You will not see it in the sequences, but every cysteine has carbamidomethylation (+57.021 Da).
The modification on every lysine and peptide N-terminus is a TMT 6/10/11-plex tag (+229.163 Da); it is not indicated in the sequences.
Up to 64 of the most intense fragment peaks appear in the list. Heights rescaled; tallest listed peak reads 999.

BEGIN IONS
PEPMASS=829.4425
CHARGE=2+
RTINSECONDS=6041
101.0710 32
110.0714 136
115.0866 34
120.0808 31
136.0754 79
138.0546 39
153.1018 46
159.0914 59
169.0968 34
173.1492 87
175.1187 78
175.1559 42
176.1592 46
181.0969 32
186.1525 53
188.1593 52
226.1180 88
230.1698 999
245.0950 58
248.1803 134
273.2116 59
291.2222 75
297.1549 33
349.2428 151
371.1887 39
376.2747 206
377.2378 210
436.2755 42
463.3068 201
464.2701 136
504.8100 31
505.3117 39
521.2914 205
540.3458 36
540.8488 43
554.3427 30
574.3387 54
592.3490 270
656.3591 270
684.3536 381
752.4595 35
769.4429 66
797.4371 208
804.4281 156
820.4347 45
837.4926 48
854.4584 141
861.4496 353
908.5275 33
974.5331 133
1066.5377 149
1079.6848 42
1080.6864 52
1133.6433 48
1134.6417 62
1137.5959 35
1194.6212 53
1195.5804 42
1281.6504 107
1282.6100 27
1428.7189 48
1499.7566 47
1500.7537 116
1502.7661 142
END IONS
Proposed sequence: FSGYLGPDESK (secure, 99%)
Theoretical neutral mass: 1656.8765 Da
Error: -3.6 ppm
Bonds covered: 9 of 10
Species: Mus musculus
Neutral mass: 1656.870 Da
Specificity: one end was not made by the enzyme
Identified fragments:
120.0808	imm. F
136.0754	imm. Y
230.1698	whole tag
349.2428	a1+
376.2747	y1+
377.2378	b1+
436.2755	a2+
463.3068	y2+
464.2701	b2+
521.2914	b3+
574.3387	y3-H2O+
592.3490	y3+
656.3591	a4+
684.3536	b4+
769.4429	a5+
797.4371	b5+
804.4281	y5+
820.4347	prec-H2O++
854.4584	b6+
861.4496	y6+
974.5331	y7+
1066.5377	b8+
1137.5959	y8+
1194.6212	y9+
1195.5804	b9+
1281.6504	y10+
1282.6100	b10+

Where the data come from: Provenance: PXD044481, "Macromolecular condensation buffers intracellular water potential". Material from Mus musculus was analysed. The enzyme used for digestion was trypsin. Measured on Q Exactive (HCD).